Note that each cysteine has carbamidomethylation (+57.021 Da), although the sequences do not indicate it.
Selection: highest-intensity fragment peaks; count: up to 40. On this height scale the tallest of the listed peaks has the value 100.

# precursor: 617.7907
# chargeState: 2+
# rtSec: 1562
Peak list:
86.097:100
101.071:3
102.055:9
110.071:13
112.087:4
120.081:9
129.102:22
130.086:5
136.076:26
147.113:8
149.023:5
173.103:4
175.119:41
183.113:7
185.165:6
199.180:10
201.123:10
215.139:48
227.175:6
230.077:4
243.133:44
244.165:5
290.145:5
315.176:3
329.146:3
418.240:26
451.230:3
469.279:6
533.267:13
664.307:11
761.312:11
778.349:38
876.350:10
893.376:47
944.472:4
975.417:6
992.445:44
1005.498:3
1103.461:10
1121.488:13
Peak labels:
mz,ion
175.119,y1
290.145,y2
418.240,y3
533.267,y4
664.307,y5
778.349,y6
893.376,y7
992.445,y8
1121.488,y9
243.133,b2
876.350,y7-NH3
975.417,y8-NH3
215.139,a2
230.077,int. DN
329.146,int. VDN
86.097,Imm-L/I
102.055,Imm-E
112.087,Imm-R-NH3
Ranked matches:
- IEVDNMDKDR (prob. 99%)
Formula: C49H83N15O20S | Matched intensity: 73% | Backbone bonds with an ion: 9 of 9

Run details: The sample originates from Schistosoma mansoni. Sample conditions: material: male posterior third (back end); time: adult, 45 days after mouse infection; sex: male. Enzyme used for proteolysis: trypsin.